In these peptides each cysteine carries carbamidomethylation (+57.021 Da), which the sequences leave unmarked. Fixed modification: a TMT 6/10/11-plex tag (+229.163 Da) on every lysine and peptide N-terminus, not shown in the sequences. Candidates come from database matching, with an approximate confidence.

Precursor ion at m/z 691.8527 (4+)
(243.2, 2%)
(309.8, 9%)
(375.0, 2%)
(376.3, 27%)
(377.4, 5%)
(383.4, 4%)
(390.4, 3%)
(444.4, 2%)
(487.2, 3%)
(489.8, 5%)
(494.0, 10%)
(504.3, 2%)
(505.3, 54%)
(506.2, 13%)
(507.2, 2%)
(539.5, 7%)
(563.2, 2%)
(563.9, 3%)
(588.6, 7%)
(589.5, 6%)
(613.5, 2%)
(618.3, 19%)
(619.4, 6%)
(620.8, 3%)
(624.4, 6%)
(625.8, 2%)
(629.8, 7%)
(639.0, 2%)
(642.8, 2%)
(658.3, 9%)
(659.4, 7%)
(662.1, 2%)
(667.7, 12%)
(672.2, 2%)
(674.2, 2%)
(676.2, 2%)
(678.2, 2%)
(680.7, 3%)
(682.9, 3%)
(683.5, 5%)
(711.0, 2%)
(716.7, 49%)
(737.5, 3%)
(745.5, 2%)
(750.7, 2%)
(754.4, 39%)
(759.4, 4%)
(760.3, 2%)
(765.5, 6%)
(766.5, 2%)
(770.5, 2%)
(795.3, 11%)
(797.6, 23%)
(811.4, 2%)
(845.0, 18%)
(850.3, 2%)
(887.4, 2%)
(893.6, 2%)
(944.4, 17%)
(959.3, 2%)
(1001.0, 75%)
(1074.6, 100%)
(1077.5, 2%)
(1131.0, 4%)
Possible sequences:
1. MQVDDCVVAQNMHELFLEK | 99%
Mods: only the fixed ones; Error: +0.6 ppm; Matched intensity: 29%; Backbone bonds with an ion: 9 of 18; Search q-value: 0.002; Precursor neutral mass: 2763.382 Da; Peptide ends: one end was not made by the enzyme
Fragment annotation: 376.3 y1; 505.3 y2; 618.3 y3; 309.8 y3(2+); 765.5 y4; 383.4 y4(2+); 504.3 y6(2+); 795.3 y11(2+); 1077.5 b7; 624.4 b9(2+); 944.4 b14(2+); 487.2 y2-H2O; 377.4 y1 isotope; 506.2 y2 isotope; 619.4 y3 isotope; 766.5 y4 isotope

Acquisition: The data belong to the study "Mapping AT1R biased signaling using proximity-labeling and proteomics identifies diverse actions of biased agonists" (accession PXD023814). The biological source of the sample is Homo sapiens. Protease used: trypsin. Peptide fragmentation: CID. Fragment tolerance: 0.5 m/z.